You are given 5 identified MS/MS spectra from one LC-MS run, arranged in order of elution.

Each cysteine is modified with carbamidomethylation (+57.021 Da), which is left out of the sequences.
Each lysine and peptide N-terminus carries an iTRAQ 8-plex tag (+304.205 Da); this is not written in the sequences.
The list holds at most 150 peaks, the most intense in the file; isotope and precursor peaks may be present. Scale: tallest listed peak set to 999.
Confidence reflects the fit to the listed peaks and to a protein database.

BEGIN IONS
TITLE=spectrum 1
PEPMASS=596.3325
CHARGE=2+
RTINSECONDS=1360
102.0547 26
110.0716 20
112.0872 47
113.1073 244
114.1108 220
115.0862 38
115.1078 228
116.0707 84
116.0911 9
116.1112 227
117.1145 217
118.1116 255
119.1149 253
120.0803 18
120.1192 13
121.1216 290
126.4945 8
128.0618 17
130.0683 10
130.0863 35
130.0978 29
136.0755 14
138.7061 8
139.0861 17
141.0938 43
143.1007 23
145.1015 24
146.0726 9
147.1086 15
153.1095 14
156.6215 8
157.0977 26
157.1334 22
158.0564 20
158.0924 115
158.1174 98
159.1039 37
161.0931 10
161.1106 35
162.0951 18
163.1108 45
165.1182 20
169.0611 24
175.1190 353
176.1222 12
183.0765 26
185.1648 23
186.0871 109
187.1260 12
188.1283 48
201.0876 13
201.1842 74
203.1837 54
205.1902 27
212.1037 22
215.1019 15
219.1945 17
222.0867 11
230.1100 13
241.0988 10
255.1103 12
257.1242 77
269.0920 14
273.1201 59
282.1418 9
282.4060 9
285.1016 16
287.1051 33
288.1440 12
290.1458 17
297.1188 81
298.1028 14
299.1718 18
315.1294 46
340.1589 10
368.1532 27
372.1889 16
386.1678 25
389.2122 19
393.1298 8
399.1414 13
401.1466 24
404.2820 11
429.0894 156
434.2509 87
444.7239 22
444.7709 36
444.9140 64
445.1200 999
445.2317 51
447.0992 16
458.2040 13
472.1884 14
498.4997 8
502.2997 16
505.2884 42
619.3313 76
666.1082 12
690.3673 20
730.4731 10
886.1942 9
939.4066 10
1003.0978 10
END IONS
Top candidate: EANAIVDR
Posterior probability: 99%
Other contenders: none
Error: -4.8 ppm
Cleavages seen: 7 of 7
Matched peaks:
y1	175.1190
y2	290.1458
y3	389.2122
y4	502.2997
b1	434.2509
b2	505.2884
b3	619.3313
b4	690.3673
y1-NH3	158.0924
y2-NH3	273.1201
y3-NH3	372.1889
internal ANA	257.1242
internal NAI	299.1718
immonium E	102.0547
immonium R-NH3	112.0872
reporter ion	113.1073
reporter ion	114.1108
reporter ion	115.1078
reporter ion	116.1112
reporter ion	117.1145
reporter ion	118.1116
reporter ion	119.1149
reporter ion	120.1192
reporter ion	121.1216
y1 isotope	176.1222

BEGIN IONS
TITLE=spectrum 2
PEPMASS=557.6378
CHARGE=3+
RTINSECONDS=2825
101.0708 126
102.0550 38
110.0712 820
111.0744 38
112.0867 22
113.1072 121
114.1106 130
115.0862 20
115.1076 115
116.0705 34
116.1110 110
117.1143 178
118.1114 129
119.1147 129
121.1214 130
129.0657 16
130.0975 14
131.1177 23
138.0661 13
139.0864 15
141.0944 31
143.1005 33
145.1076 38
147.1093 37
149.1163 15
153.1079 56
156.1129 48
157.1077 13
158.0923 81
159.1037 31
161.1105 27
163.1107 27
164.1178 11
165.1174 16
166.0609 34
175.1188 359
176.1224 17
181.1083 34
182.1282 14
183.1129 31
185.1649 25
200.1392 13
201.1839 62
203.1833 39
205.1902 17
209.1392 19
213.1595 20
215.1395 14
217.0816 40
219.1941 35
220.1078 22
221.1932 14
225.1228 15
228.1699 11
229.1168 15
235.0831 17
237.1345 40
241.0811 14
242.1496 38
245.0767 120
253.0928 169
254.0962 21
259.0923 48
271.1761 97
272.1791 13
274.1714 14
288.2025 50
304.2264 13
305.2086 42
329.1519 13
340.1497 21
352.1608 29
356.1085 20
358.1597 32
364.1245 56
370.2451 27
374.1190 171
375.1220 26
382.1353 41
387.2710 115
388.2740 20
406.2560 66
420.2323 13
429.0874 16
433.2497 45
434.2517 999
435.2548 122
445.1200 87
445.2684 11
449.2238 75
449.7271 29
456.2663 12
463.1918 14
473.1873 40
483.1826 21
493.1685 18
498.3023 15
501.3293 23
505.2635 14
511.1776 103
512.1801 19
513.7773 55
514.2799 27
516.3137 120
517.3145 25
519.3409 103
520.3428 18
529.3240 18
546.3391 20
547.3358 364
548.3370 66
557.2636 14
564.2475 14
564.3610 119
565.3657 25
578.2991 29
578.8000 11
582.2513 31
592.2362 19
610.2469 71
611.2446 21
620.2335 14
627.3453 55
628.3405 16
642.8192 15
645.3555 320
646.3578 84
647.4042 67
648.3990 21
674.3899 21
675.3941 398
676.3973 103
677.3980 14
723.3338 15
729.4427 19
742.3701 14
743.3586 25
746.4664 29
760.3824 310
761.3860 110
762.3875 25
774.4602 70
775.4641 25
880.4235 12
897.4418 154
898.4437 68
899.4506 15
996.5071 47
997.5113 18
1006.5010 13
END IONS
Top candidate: ELQVHDEEVLR
Posterior probability: 99%
Other contenders: none
Error: -1.6 ppm
Cleavages seen: 10 of 10
Matched peaks:
y1	175.1188
y2	288.2025
y3	387.2710
y4	516.3137
y5	645.3555
y6	760.3824
y7	897.4418
y7(2+)	449.2238
y8	996.5071
b1	434.2517
b2	547.3358
b3	675.3941
b4	774.4602
b5(2+)	456.2663
b6(2+)	513.7773
b7(2+)	578.2991
b8(2+)	642.8192
y1-H2O	157.1077
y1-NH3	158.0923
y2-NH3	271.1761
y3-NH3	370.2451
y4-H2O	498.3023
y5-H2O	627.3453
y6-H2O	742.3701
y6-NH3	743.3586
y7-NH3	880.4235
b2-H2O	529.3240
b6-NH3(2+)	505.2635
a1	406.2560
a2	519.3409
a3	647.4042
a4	746.4664
internal VL-CO	185.1649
internal VH-CO	209.1392
internal VL	213.1595
internal DE-CO	217.0816
internal EV	229.1168
internal VH	237.1345
internal EE-H2O	241.0811
internal LQ	242.1496
internal DE	245.0767
internal HD	253.0928
internal EE	259.0923
internal EEV-H2O	340.1497
internal VHD	352.1608
internal DEE-H2O	356.1085
internal EEV	358.1597
internal HDE-H2O	364.1245
internal DEE	374.1190
internal HDE	382.1353
internal DEEV	473.1873
internal HDEE	511.1776
immonium Q	101.0708
immonium E	102.0550
immonium H	110.0712
immonium R-NH3	112.0867
intact tag	305.2086
reporter ion	113.1072
reporter ion	114.1106
reporter ion	115.1076
reporter ion	116.1110
reporter ion	117.1143
reporter ion	118.1114
reporter ion	119.1147
reporter ion	121.1214
immonium H isotope	111.0744
y1 isotope	176.1224
internal HD isotope	254.0962
y2-NH3 isotope	272.1791
internal DEE isotope	375.1220
y3 isotope	388.2740
b1 isotope	435.2548
y7(2+) isotope	449.7271
internal HDEE isotope	512.1801
b6(2+) isotope	514.2799
y4 isotope	517.3145
a2 isotope	520.3428
b2 isotope	548.3370
b7(2+) isotope	578.8000
y5-H2O isotope	628.3405
y5 isotope	646.3578
a3 isotope	648.3990
b3 isotope	676.3973
b3 2nd isotope	677.3980
y6 isotope	761.3860
y6 2nd isotope	762.3875
b4 isotope	775.4641
y7 isotope	898.4437
y7 2nd isotope	899.4506
y8 isotope	997.5113

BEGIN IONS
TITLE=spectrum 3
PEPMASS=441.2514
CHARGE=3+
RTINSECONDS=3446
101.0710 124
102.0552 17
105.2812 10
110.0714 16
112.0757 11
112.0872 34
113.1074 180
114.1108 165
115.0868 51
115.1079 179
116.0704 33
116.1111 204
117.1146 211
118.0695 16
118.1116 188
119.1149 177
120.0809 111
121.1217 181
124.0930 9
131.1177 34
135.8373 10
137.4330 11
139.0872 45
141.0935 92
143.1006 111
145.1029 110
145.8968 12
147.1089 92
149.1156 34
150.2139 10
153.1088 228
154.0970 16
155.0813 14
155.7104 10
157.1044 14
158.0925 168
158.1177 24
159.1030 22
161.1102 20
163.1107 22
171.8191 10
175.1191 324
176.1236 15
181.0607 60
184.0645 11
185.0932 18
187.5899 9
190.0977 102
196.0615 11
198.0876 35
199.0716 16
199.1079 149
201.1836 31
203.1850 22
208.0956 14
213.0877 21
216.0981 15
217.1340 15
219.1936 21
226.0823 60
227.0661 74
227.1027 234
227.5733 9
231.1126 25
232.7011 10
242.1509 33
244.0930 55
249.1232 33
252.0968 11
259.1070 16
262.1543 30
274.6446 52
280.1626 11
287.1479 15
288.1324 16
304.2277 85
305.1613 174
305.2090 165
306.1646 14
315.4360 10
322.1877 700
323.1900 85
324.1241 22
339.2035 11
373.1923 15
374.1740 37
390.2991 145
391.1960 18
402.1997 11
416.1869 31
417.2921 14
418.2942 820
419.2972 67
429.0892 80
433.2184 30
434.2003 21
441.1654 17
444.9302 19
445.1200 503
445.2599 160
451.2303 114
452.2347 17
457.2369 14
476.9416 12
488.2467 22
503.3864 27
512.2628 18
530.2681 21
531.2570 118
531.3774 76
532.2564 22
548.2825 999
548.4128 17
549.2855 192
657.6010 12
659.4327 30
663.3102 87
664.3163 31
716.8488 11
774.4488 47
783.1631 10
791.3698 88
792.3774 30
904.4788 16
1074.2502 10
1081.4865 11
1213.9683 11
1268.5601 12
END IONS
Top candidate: IIQDPEFR
Posterior probability: 99%
Other contenders: none
Error: -1.6 ppm
Cleavages seen: 7 of 7
Matched peaks:
y1	175.1191
y2	322.1877
y3	451.2303
y4	548.2825
y4(2+)	274.6446
y5	663.3102
y6	791.3698
b1	418.2942
b2	531.3774
b3	659.4327
y1-NH3	158.0925
y2-NH3	305.1613
y3-H2O	433.2184
y3-NH3	434.2003
y4-H2O	530.2681
y4-NH3	531.2570
a1	390.2991
a2	503.3864
internal DP-CO	185.0932
internal PE-CO	199.1079
internal DP	213.0877
internal QD-CO	216.0981
internal PE	227.1027
internal IQ	242.1509
internal QD	244.0930
internal PEF	374.1740
immonium Q	101.0710
immonium E	102.0552
immonium R-NH3	112.0872
intact tag	305.2090
reporter ion	113.1074
reporter ion	114.1108
reporter ion	115.1079
reporter ion	116.1111
reporter ion	117.1146
reporter ion	118.1116
reporter ion	119.1149
reporter ion	121.1217
y1 isotope	176.1236
y2-NH3 isotope	306.1646
y2 isotope	323.1900
b1 isotope	419.2972
y3 isotope	452.2347
y4-NH3 isotope	532.2564
y4 isotope	549.2855
y5 isotope	664.3163
y6 isotope	792.3774

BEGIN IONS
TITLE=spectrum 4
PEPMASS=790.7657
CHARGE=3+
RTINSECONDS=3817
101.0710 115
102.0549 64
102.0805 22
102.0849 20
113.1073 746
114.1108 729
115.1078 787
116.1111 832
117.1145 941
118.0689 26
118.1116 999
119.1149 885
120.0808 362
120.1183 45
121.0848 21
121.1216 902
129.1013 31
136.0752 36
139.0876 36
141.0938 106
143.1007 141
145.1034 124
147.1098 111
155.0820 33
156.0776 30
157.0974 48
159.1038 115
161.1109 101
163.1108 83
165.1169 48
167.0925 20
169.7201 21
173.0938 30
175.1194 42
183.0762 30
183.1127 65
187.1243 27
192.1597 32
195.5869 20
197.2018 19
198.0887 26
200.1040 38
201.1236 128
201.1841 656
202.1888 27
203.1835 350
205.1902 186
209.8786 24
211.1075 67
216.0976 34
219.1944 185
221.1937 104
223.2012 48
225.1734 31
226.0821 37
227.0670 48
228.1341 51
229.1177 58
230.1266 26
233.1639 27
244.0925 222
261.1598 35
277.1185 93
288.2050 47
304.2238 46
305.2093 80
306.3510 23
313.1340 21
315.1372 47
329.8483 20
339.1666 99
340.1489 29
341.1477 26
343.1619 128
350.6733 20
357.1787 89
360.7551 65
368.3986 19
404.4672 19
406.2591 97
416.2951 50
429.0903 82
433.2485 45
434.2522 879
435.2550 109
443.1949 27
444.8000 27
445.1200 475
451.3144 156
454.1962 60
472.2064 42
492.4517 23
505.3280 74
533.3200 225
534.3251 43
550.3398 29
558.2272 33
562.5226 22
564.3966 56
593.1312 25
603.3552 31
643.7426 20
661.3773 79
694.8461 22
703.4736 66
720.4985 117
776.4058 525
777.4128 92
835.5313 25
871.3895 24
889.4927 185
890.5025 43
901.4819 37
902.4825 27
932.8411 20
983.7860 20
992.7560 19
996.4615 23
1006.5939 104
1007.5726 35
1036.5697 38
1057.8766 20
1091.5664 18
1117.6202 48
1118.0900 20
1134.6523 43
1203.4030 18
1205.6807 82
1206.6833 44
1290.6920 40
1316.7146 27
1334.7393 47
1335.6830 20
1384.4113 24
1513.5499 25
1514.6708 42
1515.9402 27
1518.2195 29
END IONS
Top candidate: EVQDLFEAQGNDRLK
Posterior probability: 99%
Other contenders: none
Error: -2.0 ppm
Cleavages seen: 13 of 14
Matched peaks:
y1	451.3144
y2	564.3966
y3	720.4985
y3(2+)	360.7551
y4	835.5313
y6	1006.5939
y7	1134.6523
y8	1205.6807
y8(2+)	603.3552
y9	1334.7393
b1	434.2522
b2	533.3200
b3	661.3773
b4	776.4058
b5	889.4927
b6	1036.5697
y3-NH3	703.4736
y7-NH3	1117.6202
y9-H2O	1316.7146
a1	406.2591
a2	505.3280
internal VQD	343.1619
internal QDL	357.1787
internal GNDR	443.1949
immonium Q	101.0710
immonium E	102.0549
intact tag	305.2093
reporter ion	113.1073
reporter ion	114.1108
reporter ion	115.1078
reporter ion	116.1111
reporter ion	117.1145
reporter ion	118.1116
reporter ion	119.1149
reporter ion	120.1183
reporter ion	121.1216
b1 isotope	435.2550
b2 isotope	534.3251
b4 isotope	777.4128
b5 isotope	890.5025
y8 isotope	1206.6833

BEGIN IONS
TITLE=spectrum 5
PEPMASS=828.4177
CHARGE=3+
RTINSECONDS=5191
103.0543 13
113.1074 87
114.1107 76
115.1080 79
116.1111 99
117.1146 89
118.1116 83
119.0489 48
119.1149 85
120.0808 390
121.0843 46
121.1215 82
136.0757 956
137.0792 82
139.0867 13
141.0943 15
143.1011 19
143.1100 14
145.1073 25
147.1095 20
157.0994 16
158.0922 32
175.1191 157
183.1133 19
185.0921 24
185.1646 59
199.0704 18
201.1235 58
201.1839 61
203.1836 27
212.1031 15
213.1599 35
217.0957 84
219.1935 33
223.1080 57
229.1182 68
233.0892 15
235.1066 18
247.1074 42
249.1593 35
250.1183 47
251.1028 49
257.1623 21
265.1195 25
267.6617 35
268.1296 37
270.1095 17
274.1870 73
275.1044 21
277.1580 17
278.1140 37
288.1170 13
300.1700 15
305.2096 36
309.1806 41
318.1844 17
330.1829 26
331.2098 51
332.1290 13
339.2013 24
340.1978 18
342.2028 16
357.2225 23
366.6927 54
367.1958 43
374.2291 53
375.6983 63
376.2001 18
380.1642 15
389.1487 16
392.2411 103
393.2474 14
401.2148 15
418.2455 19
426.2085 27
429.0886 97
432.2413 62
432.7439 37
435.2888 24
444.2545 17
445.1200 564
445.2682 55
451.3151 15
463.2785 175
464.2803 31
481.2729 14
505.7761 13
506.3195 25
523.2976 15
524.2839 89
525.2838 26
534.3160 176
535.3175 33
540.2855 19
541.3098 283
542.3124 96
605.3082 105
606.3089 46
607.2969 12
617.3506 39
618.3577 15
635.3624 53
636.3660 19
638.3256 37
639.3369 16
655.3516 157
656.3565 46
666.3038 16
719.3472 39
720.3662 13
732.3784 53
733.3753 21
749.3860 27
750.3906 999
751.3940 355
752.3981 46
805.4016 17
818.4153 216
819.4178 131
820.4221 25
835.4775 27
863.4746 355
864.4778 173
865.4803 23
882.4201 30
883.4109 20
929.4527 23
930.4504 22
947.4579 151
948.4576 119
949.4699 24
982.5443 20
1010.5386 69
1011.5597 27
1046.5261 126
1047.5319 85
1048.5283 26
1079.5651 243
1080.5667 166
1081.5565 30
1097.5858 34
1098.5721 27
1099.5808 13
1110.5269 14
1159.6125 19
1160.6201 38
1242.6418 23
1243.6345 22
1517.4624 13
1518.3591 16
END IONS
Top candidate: SAATDIFSYLVEYNPSM[Oxidation]VR
Posterior probability: 99%
Other contenders: none
Error: -1.8 ppm
Cleavages seen: 14 of 18
Matched peaks:
y1	175.1191
y2	274.1870
y5	605.3082
y6	719.3472
y7	882.4201
y9	1110.5269
y18(2+)	1046.5261
b1	392.2411
b2	463.2785
b3	534.3160
b4	635.3624
b5	750.3906
b6	863.4746
b7	1010.5386
b8	1097.5858
y1-NH3	158.0922
y2-NH3	257.1623
y3-CH4SO	357.2225
y4-CH4SO	444.2545
y5-CH4SO	541.3098
y6-CH4SO	655.3516
y7-CH4SO	818.4153
y8-CH4SO	947.4579
y10-CH4SO	1159.6125
b2-H2O	445.2682
b4-H2O	617.3506
b5-H2O	732.3784
b8-H2O	1079.5651
b9-H2O	1242.6418
a2	435.2888
a3	506.3195
a6	835.4775
a7	982.5443
internal PS-CO	157.0994
internal PS	185.0921
internal LV-CO	185.1646
internal DI-CO	201.1235
internal NP	212.1031
internal LV	213.1599
internal FS-H2O	217.0957
internal SY-CO	223.1080
internal DI	229.1182
internal SY-H2O	233.0892
internal FS	235.1066
internal M[Oxidation]V	247.1074
internal YL-CO	249.1593
internal YN-CO	250.1183
internal SY	251.1028
internal ATD-H2O	270.1095
internal YL	277.1580
internal YN	278.1140
internal ATD	288.1170
internal PSM[Oxidation]	332.1290
internal LVE	342.2028
immonium Y	136.0757
intact tag	305.2096
reporter ion	113.1074
reporter ion	114.1107
reporter ion	115.1080
reporter ion	116.1111
reporter ion	117.1146
reporter ion	118.1116
reporter ion	119.1149
reporter ion	121.1215
immonium Y isotope	137.0792
b1 isotope	393.2474
b2 isotope	464.2803
b3 isotope	535.3175
y5-CH4SO isotope	542.3124
y5 isotope	606.3089
b4-H2O isotope	618.3577
b4 isotope	636.3660
y6-CH4SO isotope	656.3565
b5-H2O isotope	733.3753
b5 isotope	751.3940
b5 2nd isotope	752.3981
y7-CH4SO isotope	819.4178
y7-CH4SO 2nd isotope	820.4221
b6 isotope	864.4778
b6 2nd isotope	865.4803
y7 isotope	883.4109
y8-CH4SO isotope	948.4576
y8-CH4SO 2nd isotope	949.4699
b8-H2O isotope	1080.5667
b8-H2O 2nd isotope	1081.5565
b8 isotope	1098.5721
b8 2nd isotope	1099.5808
b9-H2O isotope	1243.6345

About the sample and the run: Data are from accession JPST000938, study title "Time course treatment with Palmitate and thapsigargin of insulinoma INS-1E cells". The sample was sourced from Rattus rattus. Conditions of this sample: material: INS-1E insulinoma cells; strain: INS-1E. Proteolysis was carried out with trypsin. Fragmentation by HCD; spectra measured on LTQ Orbitrap Velos.